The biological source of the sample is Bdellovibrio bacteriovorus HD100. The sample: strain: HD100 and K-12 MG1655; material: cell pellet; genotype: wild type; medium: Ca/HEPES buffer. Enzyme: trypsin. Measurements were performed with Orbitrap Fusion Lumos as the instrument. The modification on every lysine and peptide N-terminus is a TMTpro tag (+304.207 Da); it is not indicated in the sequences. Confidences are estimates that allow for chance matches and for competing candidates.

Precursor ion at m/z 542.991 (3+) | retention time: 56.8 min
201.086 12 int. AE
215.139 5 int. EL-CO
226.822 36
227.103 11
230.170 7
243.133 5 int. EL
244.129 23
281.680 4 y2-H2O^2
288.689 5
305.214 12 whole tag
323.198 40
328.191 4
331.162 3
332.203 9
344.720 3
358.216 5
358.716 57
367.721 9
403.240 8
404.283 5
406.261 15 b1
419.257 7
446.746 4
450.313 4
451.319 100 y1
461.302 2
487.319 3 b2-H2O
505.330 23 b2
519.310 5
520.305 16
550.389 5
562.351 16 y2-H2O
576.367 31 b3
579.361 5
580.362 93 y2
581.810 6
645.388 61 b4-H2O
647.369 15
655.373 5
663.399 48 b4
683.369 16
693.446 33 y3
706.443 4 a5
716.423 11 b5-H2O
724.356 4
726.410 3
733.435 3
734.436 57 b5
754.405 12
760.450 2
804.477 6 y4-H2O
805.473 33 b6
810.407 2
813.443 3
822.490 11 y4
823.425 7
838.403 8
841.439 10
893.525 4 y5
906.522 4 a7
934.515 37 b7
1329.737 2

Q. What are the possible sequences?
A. TVASAAELEK
Est. probability: 99%

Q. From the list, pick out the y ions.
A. y1, y2, y3, y4 and y5.

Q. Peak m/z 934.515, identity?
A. The ion b7 gives the peak at m/z 934.515; it corresponds to the first 7 residues (TVASAAE), charge 1+.